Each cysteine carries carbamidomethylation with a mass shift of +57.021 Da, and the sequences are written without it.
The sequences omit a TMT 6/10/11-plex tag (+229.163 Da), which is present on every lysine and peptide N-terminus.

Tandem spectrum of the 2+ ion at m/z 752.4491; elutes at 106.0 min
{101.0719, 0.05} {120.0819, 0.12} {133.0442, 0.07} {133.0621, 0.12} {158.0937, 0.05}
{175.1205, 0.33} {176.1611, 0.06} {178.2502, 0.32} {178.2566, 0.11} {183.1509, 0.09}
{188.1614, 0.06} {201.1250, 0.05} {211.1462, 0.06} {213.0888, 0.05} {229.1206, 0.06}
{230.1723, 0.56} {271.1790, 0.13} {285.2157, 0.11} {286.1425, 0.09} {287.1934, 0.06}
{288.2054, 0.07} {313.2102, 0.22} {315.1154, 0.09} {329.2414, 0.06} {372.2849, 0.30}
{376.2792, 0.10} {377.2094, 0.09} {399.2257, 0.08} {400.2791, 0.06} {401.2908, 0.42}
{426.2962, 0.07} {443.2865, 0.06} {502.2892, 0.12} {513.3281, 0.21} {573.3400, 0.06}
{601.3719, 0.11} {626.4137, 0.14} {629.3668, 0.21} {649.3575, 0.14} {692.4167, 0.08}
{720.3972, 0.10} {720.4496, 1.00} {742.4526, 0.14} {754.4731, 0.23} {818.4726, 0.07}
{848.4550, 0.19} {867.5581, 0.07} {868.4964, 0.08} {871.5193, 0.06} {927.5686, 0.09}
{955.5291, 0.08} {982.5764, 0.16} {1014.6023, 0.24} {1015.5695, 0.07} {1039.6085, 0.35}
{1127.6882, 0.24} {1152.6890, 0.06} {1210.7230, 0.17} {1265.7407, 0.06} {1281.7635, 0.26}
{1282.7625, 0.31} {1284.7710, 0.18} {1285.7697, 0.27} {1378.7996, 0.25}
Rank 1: M[+15.9949]ISLQIGDIIR (prob. 99%)
PTMs: oxidation on M1; Molecular formula: C63[13C]4H119N16[15N]O19S; Mass error: +9.5 ppm; Share of listed intensity explained: 46%; Bonds covered: 8 of 10; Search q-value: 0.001; Neutral mass: 1502.884 Da; Order taken from the database: L4-Q5, G7-D8
Ion assignments:
| m/z | ion |
|---|---|
| 101.0719 | Imm-Q |
| 158.0937 | y1-NH3 |
| 175.1205 | y1 |
| 230.1723 | cleaved tag |
| 271.1790 | y2-NH3 |
| 288.2054 | y2 |
| 377.2094 | b1 |
| 401.2908 | y3 |
| 426.2962 | b2-CH4SO |
| 513.3281 | b3-CH4SO |
| 573.3400 | y5 |
| 626.4137 | b4-CH4SO |
| 720.4496 | precursor-CH4SO 2+ |
| 754.4731 | b5-CH4SO |
| 818.4726 | b5 |
| 867.5581 | b6-CH4SO |
| 927.5686 | y8 |
| 1014.6023 | y9 |
| 1039.6085 | b8-CH4SO |
| 1127.6882 | y10 |
| 1152.6890 | b9-CH4SO |

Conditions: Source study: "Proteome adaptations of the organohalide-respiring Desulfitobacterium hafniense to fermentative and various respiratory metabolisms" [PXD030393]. The sample was sourced from Desulfitobacterium hafniense DCB-2. Sample details: strain: DCB-2; material: cells; extract: OFF-Gel peptide fraction; fraction: 07. Digestion of the proteins employed trypsin. Which instrument and fragmentation? Orbitrap Fusion Lumos and HCD.